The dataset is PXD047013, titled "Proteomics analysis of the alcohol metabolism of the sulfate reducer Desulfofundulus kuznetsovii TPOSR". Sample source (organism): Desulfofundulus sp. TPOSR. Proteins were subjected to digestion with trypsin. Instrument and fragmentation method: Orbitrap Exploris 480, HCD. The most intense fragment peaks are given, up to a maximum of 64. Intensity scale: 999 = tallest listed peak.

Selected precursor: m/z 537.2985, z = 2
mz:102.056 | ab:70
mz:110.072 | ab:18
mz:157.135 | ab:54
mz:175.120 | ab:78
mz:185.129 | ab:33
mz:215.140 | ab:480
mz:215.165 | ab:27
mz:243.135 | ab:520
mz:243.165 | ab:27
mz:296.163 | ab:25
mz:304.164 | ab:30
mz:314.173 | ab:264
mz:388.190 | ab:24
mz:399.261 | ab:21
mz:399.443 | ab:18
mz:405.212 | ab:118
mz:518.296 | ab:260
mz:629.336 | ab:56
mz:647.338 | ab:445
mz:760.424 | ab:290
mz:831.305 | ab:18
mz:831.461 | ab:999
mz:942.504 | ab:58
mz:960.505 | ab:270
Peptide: LEALEITER [99%]
Molecular formula: C46H80N12O17
Calculated mass: 1072.5764 Da
Backbone bonds with an ion: 8 of 8
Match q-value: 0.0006
Protein match: Formiminotetrahydrofolate cyclodeaminase (SAMN02745219_02209, A0A1M6I5P9)
Residues: 128-136
Peptide ends: one end was not made by the enzyme
Order not shown by the fragments: none
Interpreted peaks: [(175.120, "y1"), (304.164, "y2"), (405.212, "y3"), (518.296, "y4"), (647.338, "y5"), (760.424, "y6"), (831.461, "y7"), (960.505, "y8"), (243.135, "b2"), (314.173, "b3"), (388.190, "y3-NH3"), (942.504, "y8-H2O"), (296.163, "b3-H2O"), (215.140, "a2"), (157.135, "AL-CO internal"), (185.129, "AL internal"), (102.056, "imm. E")]